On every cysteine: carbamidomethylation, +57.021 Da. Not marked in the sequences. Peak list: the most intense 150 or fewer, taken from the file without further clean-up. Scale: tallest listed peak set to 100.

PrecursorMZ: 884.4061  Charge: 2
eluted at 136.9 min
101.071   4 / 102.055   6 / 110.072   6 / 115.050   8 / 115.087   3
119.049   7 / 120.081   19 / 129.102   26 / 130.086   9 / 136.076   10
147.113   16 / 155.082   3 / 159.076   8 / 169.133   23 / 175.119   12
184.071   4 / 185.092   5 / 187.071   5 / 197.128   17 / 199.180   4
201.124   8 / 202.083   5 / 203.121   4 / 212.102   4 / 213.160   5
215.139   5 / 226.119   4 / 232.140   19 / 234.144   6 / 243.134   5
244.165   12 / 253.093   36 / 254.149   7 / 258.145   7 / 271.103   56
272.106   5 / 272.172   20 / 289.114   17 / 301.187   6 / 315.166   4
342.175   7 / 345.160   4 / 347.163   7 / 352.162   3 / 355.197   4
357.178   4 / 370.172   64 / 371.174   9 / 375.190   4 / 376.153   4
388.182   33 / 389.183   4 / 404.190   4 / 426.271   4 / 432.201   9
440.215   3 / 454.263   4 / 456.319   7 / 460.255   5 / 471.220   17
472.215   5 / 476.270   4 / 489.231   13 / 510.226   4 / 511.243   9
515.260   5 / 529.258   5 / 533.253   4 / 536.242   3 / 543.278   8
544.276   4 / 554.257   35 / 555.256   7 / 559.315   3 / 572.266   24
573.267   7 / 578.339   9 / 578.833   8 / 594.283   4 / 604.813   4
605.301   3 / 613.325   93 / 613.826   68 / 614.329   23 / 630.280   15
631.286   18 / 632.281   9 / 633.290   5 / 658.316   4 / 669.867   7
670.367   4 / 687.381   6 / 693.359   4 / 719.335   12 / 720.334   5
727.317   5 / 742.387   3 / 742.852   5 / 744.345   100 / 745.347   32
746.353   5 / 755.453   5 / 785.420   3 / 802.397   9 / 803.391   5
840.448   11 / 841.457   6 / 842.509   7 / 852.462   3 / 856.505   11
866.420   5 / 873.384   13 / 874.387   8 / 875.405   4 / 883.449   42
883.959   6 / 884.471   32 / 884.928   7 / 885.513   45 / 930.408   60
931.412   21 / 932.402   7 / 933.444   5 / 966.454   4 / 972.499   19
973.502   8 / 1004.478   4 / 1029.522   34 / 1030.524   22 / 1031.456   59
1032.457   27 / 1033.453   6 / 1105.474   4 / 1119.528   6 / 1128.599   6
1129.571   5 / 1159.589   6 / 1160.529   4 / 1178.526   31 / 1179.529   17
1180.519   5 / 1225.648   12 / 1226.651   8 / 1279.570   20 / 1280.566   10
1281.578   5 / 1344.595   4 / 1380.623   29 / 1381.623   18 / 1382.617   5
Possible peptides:
#1 (+43.01)-ASSVTTFTGEPNTCPR (confidence 99%)
Modified residues: carbamylation on the N-terminus
Chemical formula: C72H114N22O28S
Calculated mass: 1766.7894 Da
Error: +4.7 ppm
Protein match: Cysteine-rich protein 2 (CRIP2, P52943)
Species: Homo sapiens
Measured neutral mass: 1766.798 Da
Stretches of unproven order: P11-N12
Labelled peaks: 102.055 = E immonium, 115.050 = b1, 120.081 = F immonium, 159.076 = internal TG, 175.119 = y1, 184.071 = b2-H2O, 187.071 = internal GE, 201.124 = internal VT, 202.083 = b2, 212.102 = internal PN, 271.103 = b3-H2O, 272.106 = b3-H2O iso1, 272.172 = y2, 289.114 = b3, 370.172 = b4-H2O, 371.174 = b4-H2O iso1, 375.190 = internal SSVT, 388.182 = b4, 389.183 = b4 iso1, 432.201 = y3, 471.220 = b5-H2O, 489.231 = b5, 533.253 = y4, 572.266 = b6-H2O, 573.267 = b6-H2O iso1, 631.286 = y11-H2O^2, 719.335 = b7-H2O, 720.334 = b7-H2O iso1, 727.317 = y6-NH3, 744.345 = y6, 745.347 = y6 iso1, 746.353 = y6 iso2, 873.384 = y7, 874.387 = y7 iso1, 875.405 = precursor-H2O^2, 930.408 = y8, 931.412 = y8 iso1, 1031.456 = y9, 1032.457 = y9 iso1, 1033.453 = y9 iso2, 1178.526 = y10, 1179.529 = y10 iso1, 1279.570 = y11, 1280.566 = y11 iso1, 1281.578 = y11 iso2, 1380.623 = y12, 1381.623 = y12 iso1, 1382.617 = y12 iso2

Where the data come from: Sample organism: Homo sapiens. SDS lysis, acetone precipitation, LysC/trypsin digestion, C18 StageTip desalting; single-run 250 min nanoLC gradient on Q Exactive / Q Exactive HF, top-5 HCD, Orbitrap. Enzyme: trypsin. The experiment used HCD for fragmentation.